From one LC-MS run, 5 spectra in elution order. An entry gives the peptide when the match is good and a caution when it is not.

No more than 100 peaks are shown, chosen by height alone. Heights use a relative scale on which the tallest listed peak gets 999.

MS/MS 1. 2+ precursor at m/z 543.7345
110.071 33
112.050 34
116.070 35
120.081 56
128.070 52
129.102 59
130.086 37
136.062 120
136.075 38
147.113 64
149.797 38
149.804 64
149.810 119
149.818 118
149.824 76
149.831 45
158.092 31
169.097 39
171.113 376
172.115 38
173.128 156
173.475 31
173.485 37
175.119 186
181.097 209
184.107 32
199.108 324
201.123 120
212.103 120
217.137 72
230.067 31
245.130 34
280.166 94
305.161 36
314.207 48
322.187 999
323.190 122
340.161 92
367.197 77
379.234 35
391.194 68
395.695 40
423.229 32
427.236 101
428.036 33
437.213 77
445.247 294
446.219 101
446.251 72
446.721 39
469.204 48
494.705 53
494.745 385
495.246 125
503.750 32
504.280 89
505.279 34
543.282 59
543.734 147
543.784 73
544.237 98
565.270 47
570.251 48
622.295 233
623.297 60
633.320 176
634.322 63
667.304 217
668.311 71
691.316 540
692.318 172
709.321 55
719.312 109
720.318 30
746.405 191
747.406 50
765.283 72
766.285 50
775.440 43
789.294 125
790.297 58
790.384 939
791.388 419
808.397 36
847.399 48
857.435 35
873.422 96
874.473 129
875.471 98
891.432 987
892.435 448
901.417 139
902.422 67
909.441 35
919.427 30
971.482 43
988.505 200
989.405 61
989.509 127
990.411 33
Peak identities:
  120.081 immonium F
  158.092 y1-NH3
  171.113 a2
  172.115 a2+i
  173.128 internal-TV-CO
  175.119 y1
  181.097 b2-H2O
  199.108 b2
  201.123 internal-TV
  280.166 b3-H2O
  305.161 y2-NH3
  322.187 y2
  323.190 y2+i
  367.197 b4-H3PO4
  395.695 y7-H3PO4²⁺
  437.213 y3
  446.219 y8-H3PO4²⁺
  446.721 y8-H3PO4²⁺+i
  494.745 precursor-H3PO4²⁺
  495.246 precursor-H3PO4²⁺+i
  543.734 precursor²⁺
  544.237 precursor²⁺+i
  565.270 y4
  622.295 y5
  623.297 y5+i
  667.304 b7-H3PO4
  668.311 b7-H3PO4+i
  691.316 y6-H3PO4
  692.318 y6-H3PO4+i
  765.283 b7
  766.285 b7+i
  789.294 y6
  790.297 y6+i
  790.384 y7-H3PO4
  791.388 y7-H3PO4+i
  891.432 y8-H3PO4
  892.435 y8-H3PO4+i
  989.405 y8
  990.411 y8+i
Putative peptide: PTVS(ph)GQDFR
Confidence: 99%
Mods: phosphorylation on S4
Stretches of unproven order: none

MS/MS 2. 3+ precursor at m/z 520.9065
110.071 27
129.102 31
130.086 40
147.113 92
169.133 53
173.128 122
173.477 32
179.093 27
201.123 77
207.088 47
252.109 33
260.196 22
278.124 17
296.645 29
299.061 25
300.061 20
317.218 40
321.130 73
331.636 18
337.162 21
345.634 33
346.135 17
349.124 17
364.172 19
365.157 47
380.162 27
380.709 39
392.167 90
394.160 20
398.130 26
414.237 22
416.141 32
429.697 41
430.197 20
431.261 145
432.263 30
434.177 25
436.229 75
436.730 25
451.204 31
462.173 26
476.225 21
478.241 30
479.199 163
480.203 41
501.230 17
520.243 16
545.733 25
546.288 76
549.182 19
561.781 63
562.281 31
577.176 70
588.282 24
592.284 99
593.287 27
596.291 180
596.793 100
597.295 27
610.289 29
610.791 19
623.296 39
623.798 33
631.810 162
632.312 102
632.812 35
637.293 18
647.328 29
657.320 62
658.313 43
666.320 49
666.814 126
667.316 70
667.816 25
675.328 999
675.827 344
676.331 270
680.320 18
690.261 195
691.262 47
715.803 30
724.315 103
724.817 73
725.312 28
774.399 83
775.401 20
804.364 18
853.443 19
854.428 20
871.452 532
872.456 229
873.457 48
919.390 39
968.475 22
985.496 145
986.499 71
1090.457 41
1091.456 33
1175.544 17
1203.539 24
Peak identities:
  110.071 immonium H
  129.102 y1-H2O
  130.086 y1-NH3
  147.113 y1
  173.128 a2
  201.123 b2
  252.109 internal-HN
  260.196 y2
  296.645 b6-H3PO4²⁺
  317.218 y3
  345.634 b6²⁺
  346.135 b6²⁺+i
  394.160 b7²⁺
  414.237 y4-NH3
  416.141 internal-EDNG
  431.261 y4
  432.263 y4+i
  436.229 y8²⁺
  436.730 y8²⁺+i
  478.241 b5-H3PO4
  546.288 y5
  561.781 y10²⁺
  562.281 y10²⁺+i
  592.284 b6-H3PO4
  593.287 b6-H3PO4+i
  596.291 y11-H3PO4²⁺
  596.793 y11-H3PO4²⁺+i
  597.295 y11-H3PO4²⁺+2i
  631.810 y12-H3PO4²⁺
  632.312 y12-H3PO4²⁺+i
  632.812 y12-H3PO4²⁺+2i
  657.320 y6-H2O
  675.328 y6
  676.331 y6+i
  690.261 b6
  691.262 b6+i
  715.803 y13-NH3²⁺
  724.315 y13²⁺
  724.817 y13²⁺+i
  725.312 y13²⁺+2i
  774.399 y7
  775.401 y7+i
  853.443 y8-H2O
  854.428 y8-NH3
  871.452 y8
  872.456 y8+i
  873.457 y8+2i
  968.475 y9-NH3
  985.496 y9
  986.499 y9+i
  1203.539 b12-H3PO4
Putative peptide: ISAS(ph)HNPVEDNGIK
Confidence: 99%
Mods: phosphorylation on S4
Stretches of unproven order: A3-S4

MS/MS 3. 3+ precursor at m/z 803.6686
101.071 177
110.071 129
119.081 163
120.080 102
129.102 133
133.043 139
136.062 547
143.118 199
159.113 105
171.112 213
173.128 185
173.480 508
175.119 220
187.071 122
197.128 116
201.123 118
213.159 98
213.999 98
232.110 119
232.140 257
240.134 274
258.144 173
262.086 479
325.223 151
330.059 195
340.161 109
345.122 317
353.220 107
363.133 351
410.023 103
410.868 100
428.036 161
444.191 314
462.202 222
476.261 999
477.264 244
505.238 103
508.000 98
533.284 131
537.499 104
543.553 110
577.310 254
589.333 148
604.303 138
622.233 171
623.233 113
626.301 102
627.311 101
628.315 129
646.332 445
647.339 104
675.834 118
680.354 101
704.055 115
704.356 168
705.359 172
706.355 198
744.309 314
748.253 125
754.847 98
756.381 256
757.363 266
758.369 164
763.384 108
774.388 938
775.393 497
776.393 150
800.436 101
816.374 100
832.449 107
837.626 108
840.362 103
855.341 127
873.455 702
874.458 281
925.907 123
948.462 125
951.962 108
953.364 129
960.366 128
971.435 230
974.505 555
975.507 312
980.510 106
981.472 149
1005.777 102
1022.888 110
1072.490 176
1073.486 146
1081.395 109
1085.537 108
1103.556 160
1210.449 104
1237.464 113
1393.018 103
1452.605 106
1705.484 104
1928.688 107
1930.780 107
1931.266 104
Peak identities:
  101.071 immonium Q
  120.080 immonium F
  133.043 immonium C(cam)
  173.128 internal-TV-CO
  175.119 y1
  187.071 internal-GE
  201.123 internal-TV
  232.140 y2
  262.086 b2
  345.122 b3-H2O
  363.133 b3
  444.191 b4-H2O
  462.202 b4
  476.261 y4
  477.264 y4+i
  577.310 y5
  622.233 b5
  623.233 b5+i
  646.332 y6-H3PO4
  647.339 y6-H3PO4+i
  744.309 y6
  774.388 y7-H3PO4
  775.393 y7-H3PO4+i
  776.393 y7-H3PO4+2i
  855.341 y7-NH3
  873.455 y8-H3PO4
  874.458 y8-H3PO4+i
  971.435 y8
  974.505 y9-H3PO4
  975.507 y9-H3PO4+i
  1072.490 y9
  1073.486 y9+i
  1081.395 b10
  1930.780 y17-NH3
Putative peptide: TC(cam)TVC(cam)N(deam)GTGEQQTVQS(ph)TPFGR
Confidence: 80%

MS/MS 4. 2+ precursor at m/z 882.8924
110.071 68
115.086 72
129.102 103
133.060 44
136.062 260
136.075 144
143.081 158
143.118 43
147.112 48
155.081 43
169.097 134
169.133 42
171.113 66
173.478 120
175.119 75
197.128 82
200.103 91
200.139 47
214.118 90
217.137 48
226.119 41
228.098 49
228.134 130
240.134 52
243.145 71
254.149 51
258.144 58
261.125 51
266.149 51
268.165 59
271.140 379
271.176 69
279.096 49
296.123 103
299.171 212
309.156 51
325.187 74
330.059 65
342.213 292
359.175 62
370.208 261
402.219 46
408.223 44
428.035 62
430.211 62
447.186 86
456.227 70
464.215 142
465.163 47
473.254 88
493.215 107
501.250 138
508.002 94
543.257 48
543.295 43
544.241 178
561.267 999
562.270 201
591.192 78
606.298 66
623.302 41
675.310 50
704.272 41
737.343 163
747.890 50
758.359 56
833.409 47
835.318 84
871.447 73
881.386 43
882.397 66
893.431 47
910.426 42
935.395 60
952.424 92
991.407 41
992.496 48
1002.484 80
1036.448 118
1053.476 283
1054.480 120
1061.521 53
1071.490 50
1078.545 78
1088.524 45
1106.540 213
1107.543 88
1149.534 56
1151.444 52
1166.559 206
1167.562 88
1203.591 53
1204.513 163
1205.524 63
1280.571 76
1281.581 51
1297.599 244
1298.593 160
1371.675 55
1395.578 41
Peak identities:
  110.071 immonium H
  115.086 a2
  133.060 y1
  136.075 immonium Y
  143.081 b2
  169.097 internal-PA
  200.103 internal-AAG
  214.118 b3
  228.134 internal-AGV
  243.145 a4
  266.149 internal-PPA
  271.140 b4
  279.096 y2-NH3
  296.123 y2
  299.171 internal-AAGV
  309.156 internal-NPP
  342.213 a5
  359.175 internal-AGVM
  370.208 b5
  447.186 y4-NH3
  464.215 y4
  473.254 a6
  501.250 b6
  544.241 y5-NH3
  561.267 y5
  562.270 y5+i
  675.310 y6
  935.395 b10-H2O
  952.424 y9-H3PO4
  992.496 b11-H3PO4
  1053.476 y10-H3PO4
  1054.480 y10-H3PO4+i
  1106.540 b12-H3PO4
  1107.543 b12-H3PO4+i
  1151.444 y10
  1166.559 y11-H3PO4
  1167.562 y11-H3PO4+i
  1203.591 b13-H3PO4
  1204.513 b12
  1205.524 b12+i
  1297.599 y12-H3PO4
  1298.593 y12-H3PO4+i
  1371.675 b15-H3PO4
  1395.578 y12
Putative peptide: AAAGVMITAS(ph)HNPPAYN
Confidence: 80%
Other possibilities: AAAGVMIT(ph)ASHNPPAYN [20%]
Positional isomers that this scan does not fully resolve.

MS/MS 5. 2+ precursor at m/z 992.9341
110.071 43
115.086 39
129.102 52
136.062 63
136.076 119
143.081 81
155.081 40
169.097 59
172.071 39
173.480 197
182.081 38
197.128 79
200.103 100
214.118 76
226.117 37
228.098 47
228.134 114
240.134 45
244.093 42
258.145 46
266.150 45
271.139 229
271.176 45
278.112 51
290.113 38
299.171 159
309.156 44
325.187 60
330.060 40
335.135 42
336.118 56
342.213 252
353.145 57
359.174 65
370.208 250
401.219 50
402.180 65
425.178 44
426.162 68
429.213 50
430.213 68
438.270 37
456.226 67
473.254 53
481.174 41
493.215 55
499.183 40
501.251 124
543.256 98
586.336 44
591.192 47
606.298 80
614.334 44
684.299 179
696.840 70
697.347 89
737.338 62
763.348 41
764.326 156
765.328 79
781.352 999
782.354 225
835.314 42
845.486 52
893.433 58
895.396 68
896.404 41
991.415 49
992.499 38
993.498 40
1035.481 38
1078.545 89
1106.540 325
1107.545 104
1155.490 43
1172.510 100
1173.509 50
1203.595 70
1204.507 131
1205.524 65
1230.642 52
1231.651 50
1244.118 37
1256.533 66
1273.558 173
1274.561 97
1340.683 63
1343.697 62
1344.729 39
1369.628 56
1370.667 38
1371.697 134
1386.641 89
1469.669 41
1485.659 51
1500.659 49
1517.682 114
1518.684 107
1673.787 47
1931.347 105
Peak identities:
  110.071 immonium H
  115.086 a2
  136.076 immonium Y
  143.081 b2
  169.097 internal-PA
  172.071 internal-NG
  182.081 y1
  200.103 internal-AAG
  214.118 b3
  228.134 internal-AGV
  266.150 internal-PPA
  271.139 b4
  278.112 internal-YN
  299.171 internal-AAGV
  309.156 internal-NPP
  335.135 y3-H2O
  336.118 y3-NH3
  342.213 a5
  353.145 y3
  359.174 internal-AGVM
  370.208 b5
  401.219 internal-GVMI
  429.213 internal-PPAY
  473.254 a6
  499.183 y4-NH3
  501.251 b6
  543.256 internal-PPAYN
  586.336 a7
  614.334 b7
  684.299 y6
  764.326 y7-NH3
  765.328 y7-NH3+i
  781.352 y7
  782.354 y7+i
  895.396 y8
  896.404 y8+i
  1106.540 b12-H3PO4
  1107.545 b12-H3PO4+i
  1172.510 y11-H3PO4
  1173.509 y11-H3PO4+i
  1203.595 b13-H3PO4
  1204.507 b12
  1273.558 y12-H3PO4
  1274.561 y12-H3PO4+i
  1371.697 b15-H3PO4
  1386.641 y13-H3PO4
  1469.669 b15
  1517.682 y14-H3PO4
  1518.684 y14-H3PO4+i
  1673.787 y16-H3PO4
Putative peptide: AAAGVMITAS(ph)HNPPAYNGY
Confidence: 80%
Other possibilities: AAAGVMIT(ph)ASHNPPAYNGY [20%]
Positional isomers that this scan does not fully resolve.

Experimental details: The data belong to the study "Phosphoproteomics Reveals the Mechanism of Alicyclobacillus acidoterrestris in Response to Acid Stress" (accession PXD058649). The sample analysed here came from Alicyclobacillus acidoterrestris. The study asks how the juice-spoilage bacterium Alicyclobacillus acidoterrestris responds to acid stress at the level of protein phosphorylation. Log-phase cells were moved into medium at pH 2.0, 2.5, 3.0 or 4.0 (control) for 20 or 60 minutes and analysed by quantitative phosphoproteomics. Cells ground in liquid nitrogen, lysed in urea buffer, TCA precipitated, trypsin digested, reduced and alkylated; phosphopeptides enriched; LC-MS/MS on Q Exactive HF. Conditions of this sample: material: cells; medium: AAM medium. Proteolytic enzyme: trypsin. For these measurements the instrument was Q Exactive HF and fragmentation was done by HCD.